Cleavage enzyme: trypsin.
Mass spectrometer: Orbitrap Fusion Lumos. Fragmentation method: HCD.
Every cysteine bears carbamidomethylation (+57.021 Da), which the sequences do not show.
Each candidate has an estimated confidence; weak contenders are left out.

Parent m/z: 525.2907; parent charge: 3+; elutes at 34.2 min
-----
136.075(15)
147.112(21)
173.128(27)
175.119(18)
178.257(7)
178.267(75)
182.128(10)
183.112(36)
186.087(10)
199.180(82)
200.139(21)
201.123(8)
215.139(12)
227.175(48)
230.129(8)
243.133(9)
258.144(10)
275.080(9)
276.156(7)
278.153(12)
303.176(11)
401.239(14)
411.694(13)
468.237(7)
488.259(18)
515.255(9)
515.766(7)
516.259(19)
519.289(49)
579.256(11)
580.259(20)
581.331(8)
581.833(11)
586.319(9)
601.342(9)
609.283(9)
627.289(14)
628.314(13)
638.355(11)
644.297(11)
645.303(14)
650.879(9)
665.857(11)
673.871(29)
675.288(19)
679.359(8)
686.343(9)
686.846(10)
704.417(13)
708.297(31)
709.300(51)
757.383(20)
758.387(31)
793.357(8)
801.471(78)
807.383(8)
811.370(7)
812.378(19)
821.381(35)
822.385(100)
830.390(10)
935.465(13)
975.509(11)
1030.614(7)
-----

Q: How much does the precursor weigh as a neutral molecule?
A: Take the m/z, subtract 1.00728, multiply what remains by 3, and you get 1572.850 Da.

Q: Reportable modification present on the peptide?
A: No reportable modification.

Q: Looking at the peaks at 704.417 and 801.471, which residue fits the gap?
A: A gap of 97.054 fits proline (P), residue mass 97.053.

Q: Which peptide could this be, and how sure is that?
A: QVANMTKPTTIIEK, 99%

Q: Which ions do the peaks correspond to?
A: [(147.112, "y1 +K"), (276.156, "y2 +E"), (704.417, "y6"), (801.471, "y7 +P"), (401.239, "y7^2+"), (1030.614, "y9 +TK"), (581.331, "y10^2+ +M"), (638.355, "y11^2+ +N"), (673.871, "y12^2+ +A"), (645.303, "b6"), (258.144, "y2-18"), (627.289, "b6-18"), (200.139, "a2"), (519.289, "parent-18^3+"), (581.833, "y10^2+ isotope")]

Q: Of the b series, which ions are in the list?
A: b6.

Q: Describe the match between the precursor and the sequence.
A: The calculated m/z equals 525.2921; accordingly, the error equals -2.7 ppm.